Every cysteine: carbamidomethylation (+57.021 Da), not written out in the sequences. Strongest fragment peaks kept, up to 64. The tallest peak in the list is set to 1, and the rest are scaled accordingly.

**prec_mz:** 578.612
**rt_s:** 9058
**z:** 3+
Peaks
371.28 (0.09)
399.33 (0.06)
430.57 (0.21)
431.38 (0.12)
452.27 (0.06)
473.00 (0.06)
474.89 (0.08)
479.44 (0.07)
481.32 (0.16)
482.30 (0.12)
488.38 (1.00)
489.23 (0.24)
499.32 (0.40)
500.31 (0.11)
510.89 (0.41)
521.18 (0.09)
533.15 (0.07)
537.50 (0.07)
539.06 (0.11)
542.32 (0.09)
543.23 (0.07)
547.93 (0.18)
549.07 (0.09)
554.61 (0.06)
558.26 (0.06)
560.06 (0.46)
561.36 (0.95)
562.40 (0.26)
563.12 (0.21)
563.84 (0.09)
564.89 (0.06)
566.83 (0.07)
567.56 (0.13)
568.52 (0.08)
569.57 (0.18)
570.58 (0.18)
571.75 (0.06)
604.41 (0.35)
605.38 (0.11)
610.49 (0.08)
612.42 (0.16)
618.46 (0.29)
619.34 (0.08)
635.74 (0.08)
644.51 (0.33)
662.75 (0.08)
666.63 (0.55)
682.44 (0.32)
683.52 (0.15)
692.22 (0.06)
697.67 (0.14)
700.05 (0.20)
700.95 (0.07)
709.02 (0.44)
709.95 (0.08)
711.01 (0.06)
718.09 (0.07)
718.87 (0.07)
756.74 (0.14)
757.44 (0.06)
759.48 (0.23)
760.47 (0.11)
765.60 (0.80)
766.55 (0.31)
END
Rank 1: GFLEFVEDFIQVPR and a calcium ion in place of two protons (+37.947 Da), position not fixed by the fragments, probability 90%
Observed mass: 1732.814 Da
Annotated peaks: 371.28 y3 | 481.32 y4-H2O | 488.38 b8 2+ | 499.32 y4 | 500.31 y4 iso1 | 521.18 y8 2+ | 612.42 y5 | 618.46 b10 2+ | 644.51 y10 2+ | 682.44 b11 2+ | 709.02 y11 2+ | 759.48 y6 | 760.47 y6 iso1 | 765.60 y12 2+

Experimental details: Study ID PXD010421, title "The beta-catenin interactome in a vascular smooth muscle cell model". This sample is of Rattus norvegicus origin. Experimental condition: strain: A10 (ATCC CRL-1476); material: aortic vascular smooth muscle cells; medium: high glucose DMEM with 10% fetal bovine serum; treatment: anti-beta-catenin antibody pull-down; extract: immunoprecipitate eluate. The protease here was trypsin. Instrument used: LTQ Orbitrap Elite. Fragmentation used: CID. Low-resolution MS/MS; allow 0.5 m/z on fragment masses.